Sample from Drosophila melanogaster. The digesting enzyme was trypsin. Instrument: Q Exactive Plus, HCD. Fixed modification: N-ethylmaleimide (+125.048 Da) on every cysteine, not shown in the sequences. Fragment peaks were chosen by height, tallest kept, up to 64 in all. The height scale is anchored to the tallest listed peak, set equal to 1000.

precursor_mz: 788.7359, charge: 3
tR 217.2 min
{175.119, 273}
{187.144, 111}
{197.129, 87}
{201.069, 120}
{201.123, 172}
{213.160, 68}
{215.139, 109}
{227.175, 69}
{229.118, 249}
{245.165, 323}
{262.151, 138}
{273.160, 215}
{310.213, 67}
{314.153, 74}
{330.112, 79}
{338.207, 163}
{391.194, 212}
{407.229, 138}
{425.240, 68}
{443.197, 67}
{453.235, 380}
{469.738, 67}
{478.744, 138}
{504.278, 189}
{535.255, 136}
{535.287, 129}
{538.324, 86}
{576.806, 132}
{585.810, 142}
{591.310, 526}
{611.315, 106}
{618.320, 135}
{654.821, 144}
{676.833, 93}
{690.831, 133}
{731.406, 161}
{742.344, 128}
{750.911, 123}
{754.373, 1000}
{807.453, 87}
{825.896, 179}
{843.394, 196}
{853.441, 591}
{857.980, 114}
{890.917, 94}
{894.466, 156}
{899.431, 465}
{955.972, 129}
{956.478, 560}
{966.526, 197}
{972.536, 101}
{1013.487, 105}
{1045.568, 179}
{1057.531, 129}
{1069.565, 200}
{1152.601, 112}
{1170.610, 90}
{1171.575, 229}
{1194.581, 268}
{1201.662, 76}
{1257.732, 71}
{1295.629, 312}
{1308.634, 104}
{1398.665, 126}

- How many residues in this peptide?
  It has 19 residues.

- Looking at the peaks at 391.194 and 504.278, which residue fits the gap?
  gap=113.084; residue=leucine or isoleucine (L/I); residue mass=113.084

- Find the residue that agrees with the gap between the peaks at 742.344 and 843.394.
  Observed difference: 101.050. Matching residue: threonine (T). Residue mass: 101.048.

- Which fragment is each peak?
  - 175.119: y1 +R
- 391.194: y3 +TD
- 504.278: y4 +I
- 591.310: y5 +S
- 754.373: y6 +Y
- 853.441: y7 +V
- 966.526: y8 +L
- 1194.581: y9 +C
- 1295.629: y10 +T
- 742.344: b6
- 843.394: b7 +T
- 956.478: b8 +L
- 478.744: b8^2
- 1069.565: b9 +L
- 535.287: b9^2
- 1170.610: b10 +T
- 585.810: b10^2
- 1398.665: b11 +C
- 469.738: b8-H2O^2
- 1152.601: b10-H2O
- 576.806: b10-H2O^2
- 690.831: b11-H2O^2
- 187.144: internal TL-CO
- 197.129: internal TL-H2O
- 201.123: internal SI
- 213.160: internal LV
- 215.139: internal TL
- 227.175: internal LL
- 229.118: internal ID
- 330.112: internal TC
- 443.197: internal LTC

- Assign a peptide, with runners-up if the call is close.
  NNREIDTLLTCLVYSITDR (confident)

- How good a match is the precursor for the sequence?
  Error in ppm: +2.9 (calculated m/z 788.7336).

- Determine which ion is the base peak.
  m/z 754.373 represents y6, namely the last 6 residues (YSITDR), charge 1+.

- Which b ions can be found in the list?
  b6, b7, b8, b9, b10 and b11.

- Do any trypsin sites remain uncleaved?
  1 left uncut: after R3.